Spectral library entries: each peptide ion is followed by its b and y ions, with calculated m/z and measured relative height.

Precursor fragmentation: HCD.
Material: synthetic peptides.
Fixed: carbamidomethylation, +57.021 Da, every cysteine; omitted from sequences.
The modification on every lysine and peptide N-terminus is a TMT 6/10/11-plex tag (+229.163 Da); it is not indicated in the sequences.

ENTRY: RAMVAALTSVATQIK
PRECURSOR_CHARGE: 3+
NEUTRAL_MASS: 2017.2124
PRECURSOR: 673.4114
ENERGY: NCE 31
Ion m/z	Intensity	ion
376.276	999	y1
415.249	90	b6++
471.791	170	b7++
489.360	539	y2
522.315	240	b8++
565.831	480	b9++
615.366	280	b10++
617.418	300	y3
650.884	569	b11++
701.408	200	b12++
718.466	490	y4
765.437	90	b13++
789.503	500	y5
888.572	90	y6

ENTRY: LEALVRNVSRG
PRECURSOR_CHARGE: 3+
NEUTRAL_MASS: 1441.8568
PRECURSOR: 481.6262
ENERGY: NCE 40
Ion m/z	Intensity	ion
232.140	40	y2
319.172	160	y3
343.254	190	b1
344.696	30	y6++
394.230	40	y7++
418.241	160	y4
450.772	30	y8++
456.297	170	b6++
486.291	350	y9++
513.319	300	b7++
532.284	450	y5
543.334	999	b3
550.812	150	y10++
562.853	100	b8++
606.369	160	b9++
656.418	579	b4
755.486	90	b5

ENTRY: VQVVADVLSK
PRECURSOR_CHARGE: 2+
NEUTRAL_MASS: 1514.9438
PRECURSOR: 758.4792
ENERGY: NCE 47
Ion m/z	Intensity	ion
329.239	699	b1
376.276	380	y1
457.297	999	b2
463.308	300	y2
556.366	400	b3
576.392	150	y3
655.434	180	b4
675.460	130	y4
726.471	60	b5
790.487	50	y5
841.498	320	b6
861.524	70	y6
940.567	40	b7
960.593	40	y7

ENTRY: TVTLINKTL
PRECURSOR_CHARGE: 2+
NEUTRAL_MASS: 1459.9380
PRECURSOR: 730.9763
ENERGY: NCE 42
Ion m/z	Intensity	ion
331.218	989	b1
430.286	609	b2
531.334	999	b3
590.407	270	y3
614.905	140	b7++
644.418	859	b4
665.429	50	b8++
704.450	490	y4
757.502	370	b5
817.534	280	y5
871.545	180	b6
930.619	120	y6
1031.666	170	y7
1130.735	100	y8

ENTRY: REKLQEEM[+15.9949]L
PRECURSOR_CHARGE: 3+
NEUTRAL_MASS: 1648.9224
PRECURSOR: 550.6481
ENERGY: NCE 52
Ion m/z	Intensity	ion
132.102	662	y1
193.639	270	b1++
258.161	191	b2++
279.137	67	y2
386.271	573	b1
436.790	337	b3++
493.332	719	b4++
515.314	999	b2
557.361	505	b5++
621.882	168	b6++

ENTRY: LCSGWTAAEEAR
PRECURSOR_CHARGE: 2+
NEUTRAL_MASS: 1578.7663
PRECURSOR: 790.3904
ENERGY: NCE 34
Ion m/z	Intensity	ion
175.119	699	y1
246.156	999	y2
343.254	789	b1
375.199	330	y3
503.285	300	b2
590.317	130	b3
646.315	140	y6
647.338	270	b4
747.363	200	y7
833.418	310	b5
934.465	290	b6
990.464	210	y9
1005.503	210	b7
1076.540	260	b8
1077.496	270	y10
1205.582	240	b9
1237.527	310	y11
1334.625	240	b10
1405.662	90	b11

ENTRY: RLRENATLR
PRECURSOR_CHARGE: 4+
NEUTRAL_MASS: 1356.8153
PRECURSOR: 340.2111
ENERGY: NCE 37
Ion m/z	Intensity	ion
175.119	999	y1
193.639	100	b1++
219.157	50	b3+++
250.181	30	b2++
262.171	50	b4+++
288.203	559	y2
300.186	50	b5+++
328.232	40	b3++
386.271	70	b1
389.251	320	y3
392.753	80	b4++
449.775	130	b5++
460.288	110	y4
486.783	100	y8++
499.355	70	b2
574.331	60	y5

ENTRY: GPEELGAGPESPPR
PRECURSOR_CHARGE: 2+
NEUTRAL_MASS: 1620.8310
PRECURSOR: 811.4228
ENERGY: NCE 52
Ion m/z	Intensity	ion
175.119	942	y1
272.172	358	y2
287.192	848	b1
369.224	471	y3
384.244	94	b2
456.257	434	y4
513.287	698	b3
642.330	999	b4
682.352	19	y6
739.373	38	y7
755.414	207	b5
812.435	377	b6
867.432	38	y9
883.472	94	b7
940.494	94	b8
980.516	19	y10